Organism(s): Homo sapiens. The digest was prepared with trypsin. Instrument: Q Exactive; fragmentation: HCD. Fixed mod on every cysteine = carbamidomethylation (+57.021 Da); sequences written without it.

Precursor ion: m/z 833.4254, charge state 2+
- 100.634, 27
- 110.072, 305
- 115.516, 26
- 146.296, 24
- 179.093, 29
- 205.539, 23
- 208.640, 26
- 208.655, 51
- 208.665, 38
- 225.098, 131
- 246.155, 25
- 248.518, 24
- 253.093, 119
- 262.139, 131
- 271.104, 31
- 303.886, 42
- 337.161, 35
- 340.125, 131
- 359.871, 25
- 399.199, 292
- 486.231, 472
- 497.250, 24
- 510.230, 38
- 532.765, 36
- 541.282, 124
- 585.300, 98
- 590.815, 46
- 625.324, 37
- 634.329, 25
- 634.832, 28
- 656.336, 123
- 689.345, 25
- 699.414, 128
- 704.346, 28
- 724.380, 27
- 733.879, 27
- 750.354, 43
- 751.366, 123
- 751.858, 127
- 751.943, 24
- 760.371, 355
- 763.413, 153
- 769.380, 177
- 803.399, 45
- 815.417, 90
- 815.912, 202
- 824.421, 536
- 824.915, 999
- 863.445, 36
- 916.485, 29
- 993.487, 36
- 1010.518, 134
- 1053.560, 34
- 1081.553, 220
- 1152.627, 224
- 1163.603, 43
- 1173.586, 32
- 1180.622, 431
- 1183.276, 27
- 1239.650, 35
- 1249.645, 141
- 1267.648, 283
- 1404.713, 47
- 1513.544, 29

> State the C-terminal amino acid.
Lysine (K).

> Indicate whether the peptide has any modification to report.
None to report.

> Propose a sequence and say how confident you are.
QAHREQLFAVSHDK - 0.99

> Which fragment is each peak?
262.139 = y2, 399.199 = y3, 486.231 = y4, 585.300 = y5, 656.336 = y6, 803.399 = y7, 916.485 = y8, 1173.586 = y10, 733.879 = y12^2+, 337.161 = b3, 863.445 = b7, 1010.518 = b8, 1081.553 = b9, 541.282 = b9^2+, 1180.622 = b10, 590.815 = b10^2+, 1267.648 = b11, 634.329 = b11^2+, 1404.713 = b12, 760.371 = b13^2+, 993.487 = b8-17, 497.250 = b8-17^2+, 532.765 = b9-17^2+, 1163.603 = b10-17, 1249.645 = b11-18, 625.324 = b11-18^2+, 751.366 = b13-18^2+, 751.858 = b13-17^2+, 1053.560 = a9, 1152.627 = a10, 1239.650 = a11, 824.421 = precursor-18^2+, 824.915 = precursor-17^2+, 225.098 = int. SH, 253.093 = int. HD, 340.125 = int. SHD, 110.072 = H immonium, 634.832 = b11^2+ 13C